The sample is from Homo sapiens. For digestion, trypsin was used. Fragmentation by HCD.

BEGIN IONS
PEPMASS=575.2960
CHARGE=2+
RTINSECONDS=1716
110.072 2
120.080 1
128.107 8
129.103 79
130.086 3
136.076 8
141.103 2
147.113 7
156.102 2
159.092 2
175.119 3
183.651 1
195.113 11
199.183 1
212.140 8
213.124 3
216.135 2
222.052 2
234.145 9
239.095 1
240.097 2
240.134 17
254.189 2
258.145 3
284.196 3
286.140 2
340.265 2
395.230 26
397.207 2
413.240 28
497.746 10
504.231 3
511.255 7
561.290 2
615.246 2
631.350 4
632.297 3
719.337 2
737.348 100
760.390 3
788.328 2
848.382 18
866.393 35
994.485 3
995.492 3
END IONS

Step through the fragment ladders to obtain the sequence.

Precursor record: m/z 575.2960 | charge 2+ | neutral mass 1148.577 Da.

y series, read from the C-terminus, beginning at water plus a proton (19.018):
y1 147.113: +128.095 = K
y2 234.145: +87.032 = S
y3 397.207: +163.062 = Y
y4 511.255: +114.048 = N
y6 737.348: +226.093 = perhaps E + P (order unknown)
y7 866.393: +129.045 = E
y8 994.485: +128.092 = K
Gap between the last y ion and the whole peptide (MH+): 155.10 = L/I with the terminal +42.01

b ladder, starting at 1.007 for a proton, read from the N-terminus:
b1 156.102: +155.095 = L/I with the terminal +42.01
b2 284.196: +128.094 = K
b3 413.240: +129.044 = E

Putting the steps together: (+42.01)-LKE(226.093 Da)NYSK. This is not a full sequence. Mass does not tell L from I, so L stands for either.

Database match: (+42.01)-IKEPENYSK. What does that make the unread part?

226.093 = PE (calculated 226.095)
The whole peptide comes to 1148.571 Da, against 1148.577 measured.

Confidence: 0.99
Assignments: {"a1": 128.107, "y1-H2O": 129.103, "y1-NH3": 130.086, "immonium Y": 136.076, "y1": 147.113, "b1": 156.102, "y2-H2O": 216.135, "y2": 234.145, "internal-KE-H2O": 240.134, "internal-KE": 258.145, "b2": 284.196, "b3-H2O": 395.230, "y3": 397.207, "b3": 413.240, "y8²⁺": 497.746, "y4": 511.255, "y6-H2O": 719.337, "y6": 737.348, "y7-H2O": 848.382, "y7": 866.393, "y8": 994.485, "y8 isotope": 995.492}